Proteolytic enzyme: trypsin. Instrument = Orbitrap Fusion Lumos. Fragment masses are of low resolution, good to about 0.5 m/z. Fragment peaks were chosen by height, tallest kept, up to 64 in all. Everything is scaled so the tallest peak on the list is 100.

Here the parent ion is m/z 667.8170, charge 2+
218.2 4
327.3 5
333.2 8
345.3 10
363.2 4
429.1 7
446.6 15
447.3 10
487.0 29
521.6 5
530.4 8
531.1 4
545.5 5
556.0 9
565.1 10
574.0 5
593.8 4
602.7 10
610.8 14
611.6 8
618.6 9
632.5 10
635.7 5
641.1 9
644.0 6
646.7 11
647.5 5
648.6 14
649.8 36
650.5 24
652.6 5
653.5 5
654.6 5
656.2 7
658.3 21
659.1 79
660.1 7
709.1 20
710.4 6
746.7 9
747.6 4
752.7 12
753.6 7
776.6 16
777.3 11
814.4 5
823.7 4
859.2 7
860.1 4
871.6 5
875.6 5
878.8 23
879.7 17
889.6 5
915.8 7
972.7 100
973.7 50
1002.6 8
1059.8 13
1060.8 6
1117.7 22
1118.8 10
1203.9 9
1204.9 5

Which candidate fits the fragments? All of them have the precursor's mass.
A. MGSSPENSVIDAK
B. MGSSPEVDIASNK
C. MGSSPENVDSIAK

Answer: A, MGSSPENSVIDAK.

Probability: 99%
Fragment annotation: y2 218.2, y3 333.2, b4-H2O 345.3, b4 363.2, y4 446.6, y9(2+) 487.0, y10(2+) 530.4, y5 545.5, y11-H2O(2+) 565.1, y11(2+) 574.0, y12(2+) 602.7, y6 632.5, parent-H2O(2+) 659.1, y7 746.7, y7+i 747.6, b9-H2O 871.6, y8 875.6, b9 889.6, y9 972.7, y9+i 973.7, b10 1002.6, y10 1059.8, y10+i 1060.8, b11 1117.7, b11+i 1118.8, y12 1203.9, y12+i 1204.9